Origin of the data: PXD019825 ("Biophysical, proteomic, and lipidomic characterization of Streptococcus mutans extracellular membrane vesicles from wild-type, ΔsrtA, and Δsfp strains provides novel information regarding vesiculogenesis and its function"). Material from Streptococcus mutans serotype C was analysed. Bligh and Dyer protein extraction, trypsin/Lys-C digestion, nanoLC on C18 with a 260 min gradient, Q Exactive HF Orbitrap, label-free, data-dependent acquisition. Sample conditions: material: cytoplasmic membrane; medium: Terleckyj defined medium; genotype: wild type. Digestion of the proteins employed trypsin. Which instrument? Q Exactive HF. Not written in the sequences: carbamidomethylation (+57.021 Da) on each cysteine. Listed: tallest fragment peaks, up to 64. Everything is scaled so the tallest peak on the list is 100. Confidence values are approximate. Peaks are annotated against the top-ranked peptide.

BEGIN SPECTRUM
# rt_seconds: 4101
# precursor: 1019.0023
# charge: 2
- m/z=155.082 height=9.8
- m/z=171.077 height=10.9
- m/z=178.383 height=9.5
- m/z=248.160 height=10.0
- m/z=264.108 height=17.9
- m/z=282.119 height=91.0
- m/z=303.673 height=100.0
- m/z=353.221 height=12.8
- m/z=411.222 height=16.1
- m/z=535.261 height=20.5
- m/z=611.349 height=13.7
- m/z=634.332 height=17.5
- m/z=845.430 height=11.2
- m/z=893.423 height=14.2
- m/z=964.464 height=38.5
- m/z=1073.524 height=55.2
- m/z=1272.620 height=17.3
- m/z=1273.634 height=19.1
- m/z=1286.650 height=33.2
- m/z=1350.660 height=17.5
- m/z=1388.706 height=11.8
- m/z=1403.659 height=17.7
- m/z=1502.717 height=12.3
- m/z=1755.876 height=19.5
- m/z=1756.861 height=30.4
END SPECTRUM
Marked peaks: y2 (248.160), y3 (411.222), y5 (611.349), y7 (845.430), y9 (1073.524), y12 (1272.620), y13 (1403.659), y14 (1502.717), y17 (1755.876), b3 (282.119), b6 (535.261), b7 (634.332), b10 (893.423), b11 (964.464), b3-H2O (264.108), int PG (155.082), y12 iso1 (1273.634)
Match: SGHPGVVMGAAPMAYSLYTK
Estimated confidence: near certain
Modifications: none; Chemical formula: C91H141N23O26S2; Mass error: +2.0 ppm; Share of listed intensity explained: 64%; Bonds covered: 10 of 19; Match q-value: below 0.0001; Protein match: Transketolase (tkt, A0AAX1K0X2); Protein's organism: Streptococcus mutans; Precursor neutral mass: 2035.990 Da